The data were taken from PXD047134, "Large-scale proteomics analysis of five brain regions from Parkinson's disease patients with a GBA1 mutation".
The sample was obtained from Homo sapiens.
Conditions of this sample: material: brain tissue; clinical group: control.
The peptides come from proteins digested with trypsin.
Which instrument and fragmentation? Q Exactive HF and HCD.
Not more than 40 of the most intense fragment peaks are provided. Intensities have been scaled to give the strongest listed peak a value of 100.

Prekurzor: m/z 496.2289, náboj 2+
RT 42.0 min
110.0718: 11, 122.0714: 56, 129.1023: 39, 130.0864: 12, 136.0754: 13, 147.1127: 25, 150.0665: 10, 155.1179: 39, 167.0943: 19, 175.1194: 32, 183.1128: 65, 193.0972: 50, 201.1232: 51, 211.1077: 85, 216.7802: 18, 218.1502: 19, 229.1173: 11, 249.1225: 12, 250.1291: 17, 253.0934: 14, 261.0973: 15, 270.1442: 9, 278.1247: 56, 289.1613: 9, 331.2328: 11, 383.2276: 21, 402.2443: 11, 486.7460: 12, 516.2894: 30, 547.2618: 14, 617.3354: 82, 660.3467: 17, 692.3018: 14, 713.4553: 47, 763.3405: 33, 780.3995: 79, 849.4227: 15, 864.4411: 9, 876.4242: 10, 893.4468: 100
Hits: {"DIAMEQER": "confident"}
Chemical formula: C39H66N12O16S | Monoisotopic mass: 990.4440 Da | Precursor mass error: -0.8 ppm | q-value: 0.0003 | Taxon: Homo sapiens | Observed mass: 990.443 Da
Assigned peaks:
211.1077: b2-H2O
201.1232: a2
763.3405: y6
175.1194: y1
692.3018: y5
229.1173: b2
876.4242: y7